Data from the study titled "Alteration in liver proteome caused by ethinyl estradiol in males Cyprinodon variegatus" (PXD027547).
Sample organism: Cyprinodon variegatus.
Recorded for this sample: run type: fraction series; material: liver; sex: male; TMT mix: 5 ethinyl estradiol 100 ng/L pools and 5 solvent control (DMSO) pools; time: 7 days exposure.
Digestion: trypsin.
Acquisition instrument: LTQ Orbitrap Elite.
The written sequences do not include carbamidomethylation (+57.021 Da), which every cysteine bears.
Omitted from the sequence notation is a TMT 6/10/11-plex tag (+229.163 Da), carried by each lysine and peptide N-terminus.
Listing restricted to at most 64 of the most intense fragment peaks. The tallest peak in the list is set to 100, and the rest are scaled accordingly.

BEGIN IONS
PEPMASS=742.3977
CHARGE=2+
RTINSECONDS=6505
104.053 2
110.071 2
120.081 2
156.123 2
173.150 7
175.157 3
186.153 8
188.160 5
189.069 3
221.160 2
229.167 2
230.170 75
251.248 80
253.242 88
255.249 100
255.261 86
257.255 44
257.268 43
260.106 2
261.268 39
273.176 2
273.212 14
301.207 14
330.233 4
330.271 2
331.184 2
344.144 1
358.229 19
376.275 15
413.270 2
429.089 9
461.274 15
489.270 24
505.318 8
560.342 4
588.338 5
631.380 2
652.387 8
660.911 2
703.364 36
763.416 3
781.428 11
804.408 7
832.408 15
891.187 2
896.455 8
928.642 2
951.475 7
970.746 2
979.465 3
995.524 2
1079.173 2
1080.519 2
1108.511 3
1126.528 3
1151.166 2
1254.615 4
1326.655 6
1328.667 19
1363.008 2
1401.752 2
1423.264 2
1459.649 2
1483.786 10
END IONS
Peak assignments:
376.275	y1 +K
505.318	y2 +E
652.387	y3 +F
781.428	y4 +E
896.455	y5 +D
995.524	y6 +V
301.207	b1 +A
358.229	b2 +G
489.270	b3 +M
588.338	b4 +V
703.364	b5 +D
832.408	b6 +E
1108.511	b8 +FE
763.416	y4-H2O
273.212	a1
330.233	a2
461.274	a3
560.342	a4
804.408	a6
1080.519	a8
1483.786	parent
344.144	internal VDE
104.053	immonium M
120.081	immonium F
230.170	tag ion
Suggested sequence: AGMVDEFEK, 99%
Modified residues: only the fixed ones; Calculated monoisotopic mass: 1482.7794 Da; Mass error: +1.0 ppm; Matched intensity: 34%; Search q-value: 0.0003; Protein match: ATP synthase subunit d, mitochondrial (A0A3Q2EHS2); Residues: 64-72; Protein's organism: Cyprinodon variegatus; Stretches of unproven order: none